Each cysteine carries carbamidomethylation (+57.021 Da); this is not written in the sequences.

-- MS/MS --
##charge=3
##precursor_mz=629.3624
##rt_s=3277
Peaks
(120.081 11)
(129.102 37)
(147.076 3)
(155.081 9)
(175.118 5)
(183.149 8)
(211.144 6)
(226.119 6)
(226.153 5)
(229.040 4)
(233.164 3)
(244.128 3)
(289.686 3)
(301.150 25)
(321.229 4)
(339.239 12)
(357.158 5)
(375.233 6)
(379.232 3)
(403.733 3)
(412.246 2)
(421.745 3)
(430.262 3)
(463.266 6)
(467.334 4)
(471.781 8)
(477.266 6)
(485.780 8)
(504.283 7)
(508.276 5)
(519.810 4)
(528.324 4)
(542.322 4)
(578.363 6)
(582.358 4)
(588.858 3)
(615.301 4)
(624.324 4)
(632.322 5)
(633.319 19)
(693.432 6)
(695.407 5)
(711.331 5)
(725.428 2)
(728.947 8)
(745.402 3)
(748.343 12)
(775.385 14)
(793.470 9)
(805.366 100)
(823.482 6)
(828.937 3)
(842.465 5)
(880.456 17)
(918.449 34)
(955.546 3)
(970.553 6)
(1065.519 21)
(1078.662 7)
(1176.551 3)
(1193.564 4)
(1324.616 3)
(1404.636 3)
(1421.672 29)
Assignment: KPVSAVKPTVAPPLAEPGAG
Chance of being right: 0.90
Modified residues: none; Elemental formula: C86H144N22O25; Calculated mass: 1885.0673 Da; Error: -1.0 ppm; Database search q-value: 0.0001; Taxon: Homo sapiens; Measured neutral mass: 1885.065 Da; Residues the ladder does not order: K1-P2, V3-V6, K7-A11, P12-L14, P17-G18, A19-G20
Labelled peaks: 147.076 [y2], 226.153 [b2], 301.150 [y4], 582.358 [b6], 693.432 [b14++], 728.947 [b15++], 793.470 [b16++], 1078.662 [b11]
Another precursor seems to contribute: KPIKPMQFLGDEETVR, 3+, precursor 630.00. Ions: 175.118 [y1], 339.239 [b3], 375.233 [y3], 467.334 [b4], 633.319 [y5], 748.343 [y6], 805.366 [y7], 823.482 [b7], 918.449 [y8], 970.553 [b8], 1065.519 [y9], 1324.616 [y11], 1421.672 [y12]

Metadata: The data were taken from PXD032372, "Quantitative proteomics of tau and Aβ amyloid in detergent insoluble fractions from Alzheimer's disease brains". Source species: Homo sapiens. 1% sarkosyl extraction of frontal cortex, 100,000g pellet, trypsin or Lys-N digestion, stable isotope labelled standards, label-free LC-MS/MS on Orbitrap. Recorded for this sample: material: frontal cortex; clinical group: Alzheimer's disease. The proteins were cleaved with Lys-N. These are HCD spectra acquired on Orbitrap Eclipse.